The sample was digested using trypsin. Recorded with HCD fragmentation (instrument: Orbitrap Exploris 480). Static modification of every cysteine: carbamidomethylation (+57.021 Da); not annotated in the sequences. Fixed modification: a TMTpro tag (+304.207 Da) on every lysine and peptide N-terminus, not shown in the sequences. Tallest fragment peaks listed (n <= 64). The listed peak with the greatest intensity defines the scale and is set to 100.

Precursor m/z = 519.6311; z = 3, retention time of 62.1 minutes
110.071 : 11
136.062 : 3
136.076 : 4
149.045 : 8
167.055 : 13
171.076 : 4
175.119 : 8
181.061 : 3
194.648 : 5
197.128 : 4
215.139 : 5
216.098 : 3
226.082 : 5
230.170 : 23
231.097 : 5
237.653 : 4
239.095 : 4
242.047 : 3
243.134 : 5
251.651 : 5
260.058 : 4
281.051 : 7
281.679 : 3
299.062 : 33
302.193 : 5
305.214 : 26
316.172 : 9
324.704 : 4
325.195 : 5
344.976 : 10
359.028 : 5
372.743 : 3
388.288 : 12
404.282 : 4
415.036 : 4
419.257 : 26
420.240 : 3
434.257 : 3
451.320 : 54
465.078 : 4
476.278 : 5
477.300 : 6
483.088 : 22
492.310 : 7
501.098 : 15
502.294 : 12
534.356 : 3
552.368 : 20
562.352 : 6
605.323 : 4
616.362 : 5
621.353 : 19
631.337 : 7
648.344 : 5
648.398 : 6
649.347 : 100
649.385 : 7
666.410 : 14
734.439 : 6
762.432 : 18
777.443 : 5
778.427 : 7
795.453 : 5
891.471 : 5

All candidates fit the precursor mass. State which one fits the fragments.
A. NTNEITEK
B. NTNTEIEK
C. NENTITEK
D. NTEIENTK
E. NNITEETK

Option: D; peptide: NTEIENTK.

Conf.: high
Ion assignments: 215.139 internal EI-CO; 216.098 internal NT; 231.097 internal TE; 243.134 internal EI; 305.214 cleaved tag; 324.704 y_3-H2O^2+; 325.195 y_3-NH3^2+; 419.257 b_1; 451.320 y_1; 492.310 a_2; 502.294 b_2-H2O; 534.356 y_2-H2O; 552.368 y_2; 621.353 a_3; 631.337 b_3-H2O; 648.398 y_3-H2O; 649.347 b_3; 649.385 y_3-NH3; 666.410 y_3; 734.439 a_4; 762.432 b_4; 777.443 y_4-H2O; 778.427 y_4-NH3; 795.453 y_4; 891.471 b_5